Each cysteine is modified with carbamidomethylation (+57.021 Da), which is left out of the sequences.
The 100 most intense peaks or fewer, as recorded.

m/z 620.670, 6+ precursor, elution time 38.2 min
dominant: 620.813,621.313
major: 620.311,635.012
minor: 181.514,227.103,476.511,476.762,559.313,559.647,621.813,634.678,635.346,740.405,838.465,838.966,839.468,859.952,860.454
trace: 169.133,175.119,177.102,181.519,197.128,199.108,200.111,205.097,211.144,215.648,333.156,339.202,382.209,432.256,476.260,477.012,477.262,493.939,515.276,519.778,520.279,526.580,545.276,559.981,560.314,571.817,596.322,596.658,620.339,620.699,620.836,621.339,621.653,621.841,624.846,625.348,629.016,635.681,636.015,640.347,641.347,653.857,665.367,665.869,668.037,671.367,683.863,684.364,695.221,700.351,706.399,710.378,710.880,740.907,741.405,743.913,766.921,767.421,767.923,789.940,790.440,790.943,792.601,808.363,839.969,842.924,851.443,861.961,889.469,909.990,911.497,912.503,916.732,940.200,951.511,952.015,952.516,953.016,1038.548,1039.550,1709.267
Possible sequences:
1) GFQGPGRPLQPLGNIEGVPEPVISHLGALQDDVRR, 0.99
Modifications: none
Explained intensity: 45%
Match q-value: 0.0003
Protein: Uncharacterized protein (CHLRE_09g395769v5, A0A2K3DEL0)
Protein positions: 1480-1514
Species: Chlamydomonas reinhardtii
Measured neutral mass: 3717.976 Da
Fragment annotation:
internal-VP-CO: 169.133
y1: 175.119
a2: 177.102
internal-VP: 197.128
internal-PE-CO: 199.108
internal-PE-CO isotope: 200.111
b2: 205.097
internal-PL: 211.144
y3++: 215.648
internal-PE: 227.103
b3: 333.156
internal-PLQ: 339.202
internal-PLGN: 382.209
y13+++: 493.939
y9++: 515.276
b10++: 519.778
b10++ isotope: 520.279
y15+++: 559.313
y15+++ isotope: 559.647
y15+++ 2nd isotope: 559.981
y15+++ 3rd isotope: 560.314
y10++: 571.817
b12++: 624.846
y17+++: 634.678
y17+++ isotope: 635.012
y17+++ 2nd isotope: 635.346
y17+++ 3rd isotope: 635.681
y11++: 640.347
y12++: 683.863
y12++ isotope: 684.364
b7: 700.351
b14++: 710.378
b14++ isotope: 710.880
y13++: 740.405
y13++ isotope: 740.907
y13++ 2nd isotope: 741.405
b15++: 766.921
b15++ isotope: 767.421
b15++ 2nd isotope: 767.923
y14++: 789.940
y14++ isotope: 790.440
y14++ 2nd isotope: 790.943
y15++: 838.465
y15++ isotope: 838.966
y15++ 2nd isotope: 839.468
y15++ 3rd isotope: 839.969
b17-NH3++: 851.443
b17++: 859.952
b17++ isotope: 860.454
y17++: 951.511
y17++ isotope: 952.015
y17++ 2nd isotope: 952.516
y17++ 3rd isotope: 953.016
b10: 1038.548
b10 isotope: 1039.550

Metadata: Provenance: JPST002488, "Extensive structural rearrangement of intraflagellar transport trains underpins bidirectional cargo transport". This one is from Chlamydomonas reinhardtii. The sample: strain: CC-4422 (dhc1b-3, mt+); genotype: dhc1b-3 temperature-sensitive dynein-2 heavy chain mutant; material: cilia; treatment: 34 °C for 10 hours, in situ DSSO cross-linking; medium: Tris-acetate-phosphate (TAP); extract: DSSO cross-linked peptides, size exclusion chromatography fraction; fraction: SEC B2. The protease here was trypsin. The instrument in this experiment was Orbitrap Eclipse.